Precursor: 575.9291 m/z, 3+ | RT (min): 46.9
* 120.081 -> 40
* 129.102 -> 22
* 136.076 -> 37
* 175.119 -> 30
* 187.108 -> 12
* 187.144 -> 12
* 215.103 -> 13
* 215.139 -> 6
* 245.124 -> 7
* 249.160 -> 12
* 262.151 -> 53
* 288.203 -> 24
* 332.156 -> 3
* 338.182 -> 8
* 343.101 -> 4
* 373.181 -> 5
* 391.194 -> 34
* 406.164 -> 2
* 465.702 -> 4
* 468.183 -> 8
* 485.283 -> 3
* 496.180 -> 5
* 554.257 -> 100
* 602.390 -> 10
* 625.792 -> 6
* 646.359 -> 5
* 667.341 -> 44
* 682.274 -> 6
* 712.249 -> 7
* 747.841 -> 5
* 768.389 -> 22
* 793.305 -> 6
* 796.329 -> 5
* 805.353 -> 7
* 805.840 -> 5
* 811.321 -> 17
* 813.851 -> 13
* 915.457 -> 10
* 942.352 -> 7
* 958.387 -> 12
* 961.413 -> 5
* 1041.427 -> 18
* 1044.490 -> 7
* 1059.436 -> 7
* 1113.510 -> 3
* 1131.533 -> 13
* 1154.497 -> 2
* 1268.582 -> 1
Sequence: VDENHSEFTLYESR - confident, 99%
Chemical formula: C74H108N20O28; Bond coverage: 12 of 13; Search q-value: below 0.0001; Taxon: Mus musculus; Precursor neutral mass: 1724.765 Da; Stretches of unproven order: E3-N4
Annotation:
* 120.081 -> 40 imm(F)
* 129.102 -> 22 none
* 136.076 -> 37 imm(Y)
* 175.119 -> 30 y1
* 187.108 -> 12 a2
* 187.144 -> 12 int TL-CO
* 215.103 -> 13 b2
* 215.139 -> 6 int TL
* 245.124 -> 7 y2-NH3
* 249.160 -> 12 none
* 262.151 -> 53 y2
* 288.203 -> 24 none
* 332.156 -> 3 none
* 338.182 -> 8 none
* 343.101 -> 4 none
* 373.181 -> 5 y3-H2O
* 391.194 -> 34 y3
* 406.164 -> 2 b7++
* 465.702 -> 4 none
* 468.183 -> 8 int ENHS
* 485.283 -> 3 none
* 496.180 -> 5 int DENH
* 554.257 -> 100 y4
* 602.390 -> 10 none
* 625.792 -> 6 y10-H2O++
* 646.359 -> 5 none
* 667.341 -> 44 y5
* 682.274 -> 6 b6
* 712.249 -> 7 none
* 747.841 -> 5 none
* 768.389 -> 22 y6
* 793.305 -> 6 b7-H2O
* 796.329 -> 5 none
* 805.353 -> 7 none
* 805.840 -> 5 none
* 811.321 -> 17 b7
* 813.851 -> 13 y13++
* 915.457 -> 10 y7
* 942.352 -> 7 none
* 958.387 -> 12 b8
* 961.413 -> 5 none
* 1041.427 -> 18 b9-H2O
* 1044.490 -> 7 y8
* 1059.436 -> 7 b9
* 1113.510 -> 3 y9-H2O
* 1131.533 -> 13 y9
* 1154.497 -> 2 none
* 1268.582 -> 1 y10

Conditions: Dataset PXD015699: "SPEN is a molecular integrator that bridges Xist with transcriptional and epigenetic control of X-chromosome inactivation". Source organism: Mus musculus. The peptides result from digestion with trypsin. The instrument in this experiment was Q Exactive HF-X; ions were fragmented by HCD.